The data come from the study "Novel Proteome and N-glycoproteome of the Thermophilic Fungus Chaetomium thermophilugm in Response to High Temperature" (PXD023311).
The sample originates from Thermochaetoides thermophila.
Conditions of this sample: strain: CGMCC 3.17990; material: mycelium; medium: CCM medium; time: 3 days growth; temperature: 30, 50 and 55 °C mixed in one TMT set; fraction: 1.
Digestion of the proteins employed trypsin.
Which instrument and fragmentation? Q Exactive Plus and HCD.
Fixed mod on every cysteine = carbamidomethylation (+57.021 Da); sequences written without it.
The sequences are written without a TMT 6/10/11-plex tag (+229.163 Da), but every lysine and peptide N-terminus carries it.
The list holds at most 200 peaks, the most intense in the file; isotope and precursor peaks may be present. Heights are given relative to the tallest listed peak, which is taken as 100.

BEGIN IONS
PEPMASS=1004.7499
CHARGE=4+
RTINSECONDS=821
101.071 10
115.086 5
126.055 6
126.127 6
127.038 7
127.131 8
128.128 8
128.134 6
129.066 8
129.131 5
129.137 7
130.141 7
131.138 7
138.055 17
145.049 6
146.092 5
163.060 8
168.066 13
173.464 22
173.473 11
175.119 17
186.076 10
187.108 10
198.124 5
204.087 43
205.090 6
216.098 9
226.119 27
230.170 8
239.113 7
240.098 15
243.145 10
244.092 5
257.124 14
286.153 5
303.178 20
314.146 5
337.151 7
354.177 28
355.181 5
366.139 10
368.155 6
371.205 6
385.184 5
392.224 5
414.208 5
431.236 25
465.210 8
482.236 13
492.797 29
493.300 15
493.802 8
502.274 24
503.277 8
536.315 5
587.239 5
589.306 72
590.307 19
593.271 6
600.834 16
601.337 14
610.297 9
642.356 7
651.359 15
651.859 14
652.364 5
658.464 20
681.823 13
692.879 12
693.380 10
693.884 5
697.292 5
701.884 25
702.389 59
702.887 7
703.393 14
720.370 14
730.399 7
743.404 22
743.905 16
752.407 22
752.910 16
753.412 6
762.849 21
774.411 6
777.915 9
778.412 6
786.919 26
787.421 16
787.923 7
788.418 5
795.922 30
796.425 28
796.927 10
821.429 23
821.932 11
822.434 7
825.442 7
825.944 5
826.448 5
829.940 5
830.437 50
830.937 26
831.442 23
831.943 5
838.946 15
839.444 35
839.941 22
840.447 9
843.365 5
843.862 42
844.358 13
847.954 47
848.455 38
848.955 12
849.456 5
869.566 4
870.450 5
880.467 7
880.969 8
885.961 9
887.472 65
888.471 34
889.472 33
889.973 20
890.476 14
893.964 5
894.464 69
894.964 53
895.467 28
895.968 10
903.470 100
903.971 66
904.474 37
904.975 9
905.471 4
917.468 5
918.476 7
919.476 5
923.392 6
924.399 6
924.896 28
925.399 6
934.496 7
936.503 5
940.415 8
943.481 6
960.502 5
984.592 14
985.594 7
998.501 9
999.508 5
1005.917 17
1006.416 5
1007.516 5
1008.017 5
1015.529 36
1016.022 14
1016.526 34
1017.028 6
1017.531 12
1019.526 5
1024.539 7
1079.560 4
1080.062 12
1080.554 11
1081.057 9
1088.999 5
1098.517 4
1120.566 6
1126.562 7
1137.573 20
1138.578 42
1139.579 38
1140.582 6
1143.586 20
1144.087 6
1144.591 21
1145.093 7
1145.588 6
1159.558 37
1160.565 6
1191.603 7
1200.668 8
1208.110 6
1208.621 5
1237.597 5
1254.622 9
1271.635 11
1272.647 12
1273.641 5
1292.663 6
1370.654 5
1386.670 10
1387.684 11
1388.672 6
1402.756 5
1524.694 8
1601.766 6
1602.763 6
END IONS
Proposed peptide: AKPNDSETTTSSQPQQQQSQDQQQGQLSAQQR
Match confidence: 99%
PTMs: only the fixed ones
Molecular formula: C156[13C]8H269N51[15N]2O64
Precursor error: +1.8 ppm
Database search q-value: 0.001
Organism: Chaetomium thermophilum
Order taken from the database: A1-K2, P3-N4, P14-Q16, S19-Q20, G25-Q26
Fragment assignments: imm. Q at 101.071; reporter at 126.127; reporter at 127.131; reporter at 128.128; reporter at 128.134; reporter at 129.131; reporter at 129.137; reporter at 130.141; reporter at 131.138; y1+ at 175.119; internal-QP-CO at 198.124; internal-SQ at 216.098; internal-QP at 226.119; cleaved tag at 230.170; internal-QD at 244.092; internal-QQ at 257.124; y2-NH3+ at 286.153; y2+ at 303.178; internal-QQG at 314.146; internal-QPQ at 354.177; internal-QPQ M+1 at 355.181; internal-QQQ at 385.184; y3-NH3+ at 414.208; y3+ at 431.236; internal-QPQQ at 482.236; b5++ at 492.797; b5++ M+1 at 493.300; b5++ M+2 at 493.802; y4+ at 502.274; y4+ M+1 at 503.277; b6++ at 536.315; y5+ at 589.306; y5+ M+1 at 590.307; b7++ at 600.834; b7++ M+1 at 601.337; internal-PQQQQ at 610.297; b8-H2O++ at 642.356; b8++ at 651.359; b8++ M+1 at 651.859; b8++ M+2 at 652.364; b2+ at 658.464; b9-H2O++ at 692.879; b9-H2O++ M+1 at 693.380; b9-H2O++ M+2 at 693.884; b9++ at 701.884; y6+ at 702.389; y6+ M+1 at 703.393; b10-H2O++ at 743.404; b10-H2O++ M+1 at 743.905; b10++ at 752.407; b10++ M+1 at 752.910; b10++ M+2 at 753.412; b11-H2O++ at 786.919; b11-H2O++ M+1 at 787.421; b11-H2O++ M+2 at 787.923; b11-H2O++ M+3 at 788.418; b11++ at 795.922; b11++ M+1 at 796.425; b11++ M+2 at 796.927; b12++ at 839.444; b12++ M+1 at 839.941; b12++ M+2 at 840.447; b4+ at 869.566; y8-NH3+ at 870.450; y8+ at 887.472; y8+ M+1 at 888.471; y8+ M+2 at 889.472; y8+ M+3 at 890.476; b13-H2O++ at 894.464; b13-H2O++ M+1 at 894.964; b13-H2O++ M+2 at 895.467; b13-H2O++ M+3 at 895.968; b13++ at 903.470; b13++ M+1 at 903.971; b13++ M+2 at 904.474; b13++ M+3 at 904.975; b14-NH3++ at 943.481; b5+ at 984.592; b5+ M+1 at 985.594; y9-NH3+ at 998.501; y9-NH3+ M+1 at 999.508; b15-NH3++ at 1007.516; b15-NH3++ M+1 at 1008.017; y9+ at 1015.529; y9+ M+1 at 1016.526; y9+ M+2 at 1017.531; b16++ at 1080.062; b16++ M+1 at 1080.554; b16++ M+2 at 1081.057; y10-NH3+ at 1126.562; y10+ at 1143.586; y10+ M+1 at 1144.591; y10+ M+2 at 1145.588; b7+ at 1200.668; b18++ at 1208.110; b18++ M+1 at 1208.621; y11-NH3+ at 1254.622; y11+ at 1271.635; y11+ M+1 at 1272.647; y11+ M+2 at 1273.641; y12+ at 1386.670; y12+ M+1 at 1387.684; b9+ at 1402.756; y14+ at 1601.766; y14+ M+1 at 1602.763